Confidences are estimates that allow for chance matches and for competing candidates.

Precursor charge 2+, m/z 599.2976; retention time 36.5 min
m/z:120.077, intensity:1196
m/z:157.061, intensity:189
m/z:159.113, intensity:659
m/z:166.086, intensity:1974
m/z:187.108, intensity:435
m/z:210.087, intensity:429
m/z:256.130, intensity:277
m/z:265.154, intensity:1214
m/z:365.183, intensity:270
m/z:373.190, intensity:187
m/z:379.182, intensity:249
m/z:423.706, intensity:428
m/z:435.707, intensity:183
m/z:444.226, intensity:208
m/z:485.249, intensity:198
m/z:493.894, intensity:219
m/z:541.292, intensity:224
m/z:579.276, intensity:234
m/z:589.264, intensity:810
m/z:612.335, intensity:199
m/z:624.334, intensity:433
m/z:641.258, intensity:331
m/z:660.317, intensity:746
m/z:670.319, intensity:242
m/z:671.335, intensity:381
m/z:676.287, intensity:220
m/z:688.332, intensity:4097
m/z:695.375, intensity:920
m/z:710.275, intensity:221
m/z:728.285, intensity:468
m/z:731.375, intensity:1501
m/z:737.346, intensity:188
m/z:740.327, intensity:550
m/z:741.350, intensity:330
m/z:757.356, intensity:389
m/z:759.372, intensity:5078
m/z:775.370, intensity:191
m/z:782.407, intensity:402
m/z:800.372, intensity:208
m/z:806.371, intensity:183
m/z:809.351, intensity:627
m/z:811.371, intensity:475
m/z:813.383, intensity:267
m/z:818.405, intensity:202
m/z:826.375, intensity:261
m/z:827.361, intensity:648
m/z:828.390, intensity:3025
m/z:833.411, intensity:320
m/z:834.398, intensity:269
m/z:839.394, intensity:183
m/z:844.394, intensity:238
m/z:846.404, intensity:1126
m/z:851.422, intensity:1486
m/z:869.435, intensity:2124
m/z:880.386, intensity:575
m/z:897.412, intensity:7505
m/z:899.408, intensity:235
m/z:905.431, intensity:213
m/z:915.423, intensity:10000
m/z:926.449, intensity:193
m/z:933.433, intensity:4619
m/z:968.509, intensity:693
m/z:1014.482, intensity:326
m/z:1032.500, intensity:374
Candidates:
1) M(ox)PKSEVASSVF	99%
Modified residues: oxidation on M1
Matched intensity: 65%
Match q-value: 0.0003
Organism: Homo sapiens
Observed mass: 1196.581 Da
Order not fixed by the main ion series: M1-K3, S4-E5
Explained peaks: y1 = 166.086 | y2 = 265.154 | b3 = 373.190 | b5 = 589.264 | b6 = 688.332 | b7 = 759.372 | b8 = 846.404 | b8(2+) = 423.706 | b9 = 933.433 | b10 = 1032.500 | b6-CH4SO = 624.334 | b6-H2O = 670.319 | b7-CH4SO = 695.375 | b8-CH4SO = 782.407 | b8-H2O = 828.390 | b9-CH4SO = 869.435 | b9-H2O = 915.423 | b10-CH4SO = 968.509 | b10-H2O = 1014.482 | a7 = 731.375 | a8 = 818.405 | int. SV-CO = 159.113 | int. SV = 187.108 | int. PKSEVA = 612.335

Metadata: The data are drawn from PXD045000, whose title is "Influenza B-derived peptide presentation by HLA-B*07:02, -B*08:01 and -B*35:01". Sample origin: Homo sapiens. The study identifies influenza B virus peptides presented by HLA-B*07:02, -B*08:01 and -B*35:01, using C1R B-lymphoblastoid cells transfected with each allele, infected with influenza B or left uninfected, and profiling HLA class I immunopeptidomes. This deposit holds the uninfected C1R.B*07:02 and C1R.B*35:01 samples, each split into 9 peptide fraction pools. The sample: strain: C1R.B*35:01; material: B-lymphoblastoid cells; genotype: transfected with HLA-B*35:01; treatment: uninfected; extract: HLA class I peptides immunopurified with W6/32 antibody; fraction: pool 8. Data were acquired on peptides that had not been treated with a protease. MS/MS acquired on Q Exactive.